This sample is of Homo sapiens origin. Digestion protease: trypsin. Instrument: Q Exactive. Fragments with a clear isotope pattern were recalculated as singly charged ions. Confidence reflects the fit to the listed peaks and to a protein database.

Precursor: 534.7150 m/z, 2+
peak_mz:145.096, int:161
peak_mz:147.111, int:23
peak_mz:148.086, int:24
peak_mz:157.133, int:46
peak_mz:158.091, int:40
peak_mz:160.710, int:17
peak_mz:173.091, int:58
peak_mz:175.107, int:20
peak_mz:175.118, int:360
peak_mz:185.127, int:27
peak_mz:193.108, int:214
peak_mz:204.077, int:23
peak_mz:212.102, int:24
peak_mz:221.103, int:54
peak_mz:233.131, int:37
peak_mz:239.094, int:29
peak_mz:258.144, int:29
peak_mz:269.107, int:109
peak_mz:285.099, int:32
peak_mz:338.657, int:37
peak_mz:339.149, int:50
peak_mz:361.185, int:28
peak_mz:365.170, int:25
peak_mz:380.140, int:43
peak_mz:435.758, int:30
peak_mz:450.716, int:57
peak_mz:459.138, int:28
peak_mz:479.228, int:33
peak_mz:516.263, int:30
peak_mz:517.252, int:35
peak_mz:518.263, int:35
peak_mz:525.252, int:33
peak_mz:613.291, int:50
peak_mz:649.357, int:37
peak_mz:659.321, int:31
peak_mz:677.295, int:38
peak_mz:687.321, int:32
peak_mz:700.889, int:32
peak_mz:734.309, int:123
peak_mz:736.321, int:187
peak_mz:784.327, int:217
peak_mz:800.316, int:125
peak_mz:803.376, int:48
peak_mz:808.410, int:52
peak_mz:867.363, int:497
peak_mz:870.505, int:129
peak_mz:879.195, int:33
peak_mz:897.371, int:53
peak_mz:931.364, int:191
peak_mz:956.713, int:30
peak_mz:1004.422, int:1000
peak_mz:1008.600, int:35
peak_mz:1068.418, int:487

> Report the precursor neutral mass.
First m/z − 1.00728, then × 2: 1067.415 Da.

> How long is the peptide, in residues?
It contains 8 residues.

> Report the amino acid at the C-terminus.
It is arginine (R).

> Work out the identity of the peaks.
158.091 (y1-17); 175.118 (y1); 269.107 (b2); 361.185 (y3); 380.140 (b3-18); 736.321 (y6-64); 800.316 (y6); 867.363 (y7-64); 931.364 (y7); 1068.418 (p)

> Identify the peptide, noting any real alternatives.
HMEM[+15.9949]YADR
How sure: very strong
Competing matches: none close

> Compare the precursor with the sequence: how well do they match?
Error -0.9 ppm vs. calculated m/z 534.7155.

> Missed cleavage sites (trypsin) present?
No, none.